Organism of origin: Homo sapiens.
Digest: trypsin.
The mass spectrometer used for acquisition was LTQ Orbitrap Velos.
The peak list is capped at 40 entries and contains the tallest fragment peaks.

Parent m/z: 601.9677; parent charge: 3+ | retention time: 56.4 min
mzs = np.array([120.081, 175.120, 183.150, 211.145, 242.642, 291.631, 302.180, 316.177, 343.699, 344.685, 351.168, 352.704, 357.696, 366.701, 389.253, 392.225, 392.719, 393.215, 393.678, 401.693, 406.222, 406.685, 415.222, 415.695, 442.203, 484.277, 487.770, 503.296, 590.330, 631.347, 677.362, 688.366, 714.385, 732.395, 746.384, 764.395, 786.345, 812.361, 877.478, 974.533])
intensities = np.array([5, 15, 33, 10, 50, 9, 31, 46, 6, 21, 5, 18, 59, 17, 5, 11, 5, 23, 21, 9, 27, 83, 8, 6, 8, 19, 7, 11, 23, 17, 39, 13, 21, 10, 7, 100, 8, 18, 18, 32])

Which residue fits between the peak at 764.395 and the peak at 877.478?
Gap of 113.083 observed, consistent with residue mass 113.084 for leucine or isoleucine (L/I).

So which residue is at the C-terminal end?
Arginine, i.e. R.

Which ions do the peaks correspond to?
120.08 immonium F; 175.12 y_1; 183.15 internal PL-28; 211.15 internal PL; 242.64 b_3-98^2; 291.63 b_3^2; 316.18 b_4-98^2; 366.70 b_5-98^2; 389.25 y_3; 406.69 b_5-18^2; 484.28 b_3-98; 487.77 y_9^2; 503.30 y_4; 590.33 y_5; 631.35 b_4-98; 677.36 y_6; 732.40 b_5-98; 746.38 y_7-18; 764.40 y_7; 812.36 b_5-18; 877.48 y_8; 974.53 y_9

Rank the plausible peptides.
(+144.10)-RNS(+79.97)FTPLSSSNTIR (near certain)

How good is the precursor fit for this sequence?
theoretical_mz=601.9672; error=+0.8 ppm.